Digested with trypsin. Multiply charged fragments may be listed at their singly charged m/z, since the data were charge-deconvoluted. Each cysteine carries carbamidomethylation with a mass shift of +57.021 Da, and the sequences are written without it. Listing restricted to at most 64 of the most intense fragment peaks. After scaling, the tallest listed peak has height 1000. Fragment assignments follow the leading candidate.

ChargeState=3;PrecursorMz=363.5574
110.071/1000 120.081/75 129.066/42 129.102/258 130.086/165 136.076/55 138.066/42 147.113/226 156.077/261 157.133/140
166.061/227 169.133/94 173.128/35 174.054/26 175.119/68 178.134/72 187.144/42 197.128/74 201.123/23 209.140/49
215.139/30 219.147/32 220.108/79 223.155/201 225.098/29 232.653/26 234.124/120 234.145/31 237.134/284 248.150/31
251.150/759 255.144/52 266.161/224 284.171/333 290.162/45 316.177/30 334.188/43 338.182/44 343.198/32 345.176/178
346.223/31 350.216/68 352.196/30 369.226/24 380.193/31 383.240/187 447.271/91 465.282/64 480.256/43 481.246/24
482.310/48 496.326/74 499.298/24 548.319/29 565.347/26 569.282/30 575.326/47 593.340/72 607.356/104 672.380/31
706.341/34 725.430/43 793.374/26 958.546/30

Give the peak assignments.
m/z 147.113: y1
m/z 284.171: y2
m/z 383.240: y3
m/z 496.326: y4
m/z 725.430: y6
m/z 251.150: b2
m/z 465.282: b4
m/z 593.340: b5
m/z 129.102: y1-H2O
m/z 130.086: y1-NH3
m/z 266.161: y2-H2O
m/z 607.356: y5-NH3
m/z 958.546: y8-NH3
m/z 346.223: b3-H2O
m/z 447.271: b4-H2O
m/z 575.326: b5-H2O
m/z 223.155: a2
m/z 565.347: a5
m/z 187.144: internal LT-CO
m/z 197.128: internal LT-H2O
m/z 209.140: internal VH-CO
m/z 215.139: internal LT
m/z 237.134: internal VH
m/z 334.188: internal HLT-H2O
m/z 343.198: internal LTQ
m/z 350.216: internal IVH
m/z 352.196: internal HLT
m/z 480.256: internal HLTQ
m/z 110.071: imm. H

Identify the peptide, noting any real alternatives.
LHLTQIVHK (prob. 0.99)